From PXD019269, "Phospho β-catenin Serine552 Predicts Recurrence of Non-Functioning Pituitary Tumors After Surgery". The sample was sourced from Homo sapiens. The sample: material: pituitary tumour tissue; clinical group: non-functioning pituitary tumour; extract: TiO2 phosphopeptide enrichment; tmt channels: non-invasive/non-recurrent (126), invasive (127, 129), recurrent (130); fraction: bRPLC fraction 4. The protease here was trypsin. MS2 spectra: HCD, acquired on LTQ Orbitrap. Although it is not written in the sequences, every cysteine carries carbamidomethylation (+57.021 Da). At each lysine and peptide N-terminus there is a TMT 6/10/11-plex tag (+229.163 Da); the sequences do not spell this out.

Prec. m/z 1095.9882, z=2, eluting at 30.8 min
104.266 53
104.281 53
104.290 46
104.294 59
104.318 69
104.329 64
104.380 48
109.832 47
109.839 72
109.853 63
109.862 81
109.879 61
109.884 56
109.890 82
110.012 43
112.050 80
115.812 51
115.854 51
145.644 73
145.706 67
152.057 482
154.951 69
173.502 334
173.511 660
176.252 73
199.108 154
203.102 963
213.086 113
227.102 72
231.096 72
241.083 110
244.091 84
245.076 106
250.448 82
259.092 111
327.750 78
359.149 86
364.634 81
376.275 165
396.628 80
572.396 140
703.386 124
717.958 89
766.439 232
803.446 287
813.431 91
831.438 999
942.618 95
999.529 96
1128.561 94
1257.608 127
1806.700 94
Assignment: LSEGSQPAEEEEDQETPS (confidence 0.85)
Modifications: only the fixed ones
Molecular formula: C86[13C]4H140N21[15N]O41
Backbone bonds with an ion: 6 of 17
Protein match: Apoptotic chromatin condensation inducer in the nucleus (ACIN1, Q9UKV3)
Protein's organism: Homo sapiens
Precursor neutral mass: 2189.962 Da
Cleavage: one end was not made by the enzyme
Order taken from the database: L1-S5, P7-A8, E11-T16, P17-S18
Assignments: 203.102 y2; 703.386 b5; 803.446 a6; 813.431 b6-H2O; 831.438 b6; 999.529 b8; 1128.561 b9; 1257.608 b10